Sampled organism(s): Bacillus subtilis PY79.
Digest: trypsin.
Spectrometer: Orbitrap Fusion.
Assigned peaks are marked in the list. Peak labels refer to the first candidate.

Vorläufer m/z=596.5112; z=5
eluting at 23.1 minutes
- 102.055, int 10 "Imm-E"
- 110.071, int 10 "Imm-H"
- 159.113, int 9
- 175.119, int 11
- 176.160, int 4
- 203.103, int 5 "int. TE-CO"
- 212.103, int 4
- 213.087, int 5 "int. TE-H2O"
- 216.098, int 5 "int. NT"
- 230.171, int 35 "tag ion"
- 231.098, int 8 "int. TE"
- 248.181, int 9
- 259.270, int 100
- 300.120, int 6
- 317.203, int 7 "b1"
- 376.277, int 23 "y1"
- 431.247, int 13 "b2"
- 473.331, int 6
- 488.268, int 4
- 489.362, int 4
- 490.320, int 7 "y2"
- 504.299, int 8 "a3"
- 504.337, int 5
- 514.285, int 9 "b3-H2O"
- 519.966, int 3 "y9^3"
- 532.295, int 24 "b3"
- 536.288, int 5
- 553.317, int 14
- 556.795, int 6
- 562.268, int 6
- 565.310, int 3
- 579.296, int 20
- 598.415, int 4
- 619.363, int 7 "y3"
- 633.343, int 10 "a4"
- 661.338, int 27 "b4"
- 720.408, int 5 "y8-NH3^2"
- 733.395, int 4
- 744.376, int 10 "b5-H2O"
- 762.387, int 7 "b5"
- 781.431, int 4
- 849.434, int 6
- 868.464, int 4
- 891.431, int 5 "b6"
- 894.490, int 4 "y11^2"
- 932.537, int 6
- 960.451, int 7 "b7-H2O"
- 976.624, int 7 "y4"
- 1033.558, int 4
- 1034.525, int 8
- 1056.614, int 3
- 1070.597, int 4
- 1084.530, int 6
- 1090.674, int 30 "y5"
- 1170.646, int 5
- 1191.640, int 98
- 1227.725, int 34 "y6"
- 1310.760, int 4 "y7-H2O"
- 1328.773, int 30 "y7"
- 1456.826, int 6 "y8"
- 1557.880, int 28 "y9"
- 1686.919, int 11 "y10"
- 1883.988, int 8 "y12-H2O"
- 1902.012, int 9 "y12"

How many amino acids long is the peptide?
Residues: 20.

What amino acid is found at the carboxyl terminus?
Lysine (K)

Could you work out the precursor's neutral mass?
2977.520 Da. Working: subtract the proton mass 1.00728 from the m/z, then multiply by 5.

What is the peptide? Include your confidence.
{"(+229.16)-SNTETESVNTETQTHNK(+229.16)ENK(+229.16)": "very high, 99%"}

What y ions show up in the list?
y1, y2, y3, y4, y5, y6, y7, y8, y9, y10, y11 and y12.